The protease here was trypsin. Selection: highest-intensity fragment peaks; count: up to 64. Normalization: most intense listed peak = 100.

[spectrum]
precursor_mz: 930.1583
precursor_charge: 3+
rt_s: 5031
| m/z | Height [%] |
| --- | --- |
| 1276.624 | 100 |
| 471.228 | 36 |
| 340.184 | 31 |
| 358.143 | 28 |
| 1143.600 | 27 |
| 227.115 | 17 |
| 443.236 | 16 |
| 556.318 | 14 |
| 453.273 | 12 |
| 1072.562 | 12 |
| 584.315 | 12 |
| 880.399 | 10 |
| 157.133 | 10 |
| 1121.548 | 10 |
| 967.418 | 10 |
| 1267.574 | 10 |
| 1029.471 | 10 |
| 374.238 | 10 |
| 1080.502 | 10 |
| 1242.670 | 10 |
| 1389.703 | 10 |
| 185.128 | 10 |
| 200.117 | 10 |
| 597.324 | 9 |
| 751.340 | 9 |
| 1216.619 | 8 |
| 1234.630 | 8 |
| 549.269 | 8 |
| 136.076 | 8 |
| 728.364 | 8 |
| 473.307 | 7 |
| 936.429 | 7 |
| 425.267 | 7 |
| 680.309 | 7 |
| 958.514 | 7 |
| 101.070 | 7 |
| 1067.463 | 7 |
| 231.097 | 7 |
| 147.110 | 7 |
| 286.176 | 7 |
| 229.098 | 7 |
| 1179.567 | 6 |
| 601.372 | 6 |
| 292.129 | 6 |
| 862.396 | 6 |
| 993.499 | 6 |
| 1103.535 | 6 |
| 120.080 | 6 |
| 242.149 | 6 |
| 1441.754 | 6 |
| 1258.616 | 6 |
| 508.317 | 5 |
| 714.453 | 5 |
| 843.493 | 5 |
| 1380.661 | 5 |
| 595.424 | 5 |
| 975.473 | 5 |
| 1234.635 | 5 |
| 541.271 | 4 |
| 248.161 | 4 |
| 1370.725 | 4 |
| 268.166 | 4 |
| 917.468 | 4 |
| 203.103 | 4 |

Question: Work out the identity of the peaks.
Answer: 147.11 (y1 +K), 374.24 (y3 +NI), 473.31 (y4 +V), 601.37 (y5 +Q), 714.45 (y6 +L), 843.49 (y7 +E), 958.51 (y8 +D), 1072.56 (y9 +N), 1143.60 (y10 +A), 1242.67 (y11 +V), 1370.73 (y12 +Q), 1441.75 (y13 +A), 185.13 (b2 +AL), 286.18 (b3 +T), 880.40 (b8), 993.50 (b9 +L), 1121.55 (b10 +Q), 1234.63 (b11 +L), 268.17 (b3-H2O), 862.40 (b8-H2O), 975.47 (b9-H2O), 1103.54 (b10-H2O), 1216.62 (b11-H2O), 157.13 (a2), 101.07 (immonium Q), 136.08 (immonium Y)

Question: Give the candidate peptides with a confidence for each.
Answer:
- ALTYTSDQLQLLAQVANDELQVNIK, very strong, 99%